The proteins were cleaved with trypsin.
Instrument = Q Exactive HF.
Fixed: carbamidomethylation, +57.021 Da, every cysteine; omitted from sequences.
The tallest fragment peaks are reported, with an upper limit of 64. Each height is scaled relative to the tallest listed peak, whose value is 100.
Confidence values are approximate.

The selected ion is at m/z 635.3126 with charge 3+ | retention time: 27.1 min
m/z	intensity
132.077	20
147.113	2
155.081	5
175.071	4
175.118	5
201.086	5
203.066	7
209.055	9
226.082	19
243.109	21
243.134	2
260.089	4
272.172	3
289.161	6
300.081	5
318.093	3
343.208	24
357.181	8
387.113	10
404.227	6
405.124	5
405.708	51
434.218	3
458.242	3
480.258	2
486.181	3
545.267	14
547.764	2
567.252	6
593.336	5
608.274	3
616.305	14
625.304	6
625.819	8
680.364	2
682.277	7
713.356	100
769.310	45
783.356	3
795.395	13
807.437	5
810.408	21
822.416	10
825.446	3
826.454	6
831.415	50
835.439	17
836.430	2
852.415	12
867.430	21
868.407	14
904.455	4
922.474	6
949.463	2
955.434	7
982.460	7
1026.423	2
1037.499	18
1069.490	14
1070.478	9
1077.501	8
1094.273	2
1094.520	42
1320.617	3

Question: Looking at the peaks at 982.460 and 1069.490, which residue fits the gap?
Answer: The gap comes to 87.030. The residue that fits is serine (S), residue mass 87.032.

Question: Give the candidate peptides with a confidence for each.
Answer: NQPREPISDGPPASDAPR
Confidence: 99%
Other contenders: none close

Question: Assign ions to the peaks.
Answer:
* 713.356 = y(7)
* 405.708 = y(8)++
* 831.415 = y(16)++
* 1094.520 = b(10)
* 343.208 = y(3)
* 867.430 = y(9)
* 810.408 = y(8)
* 243.109 = b(2)
* 226.082 = b(2)-NH3
* 1037.499 = b(9)
* 835.439 = b(7)
* 616.305 = y(6)
* 545.267 = y(5)
* 1069.490 = y(11)
* 822.416 = y(16)-H2O++
* 357.181 = y(7)++
* 1077.501 = b(10)-NH3
* 203.066 = internal-SD
* 982.460 = y(10)
* 922.474 = b(8)
* 625.304 = b(5)
* 593.336 = internal-PREPI
* 155.081 = internal-GP
* 175.118 = y(1)
* 904.455 = b(8)-H2O
* 175.071 = internal-SD-CO
* 260.089 = internal-SDG
* 434.218 = y(9)++
* 272.172 = y(2)
* 608.274 = b(5)-NH3
* 480.258 = internal-PREP
* 547.764 = b(10)++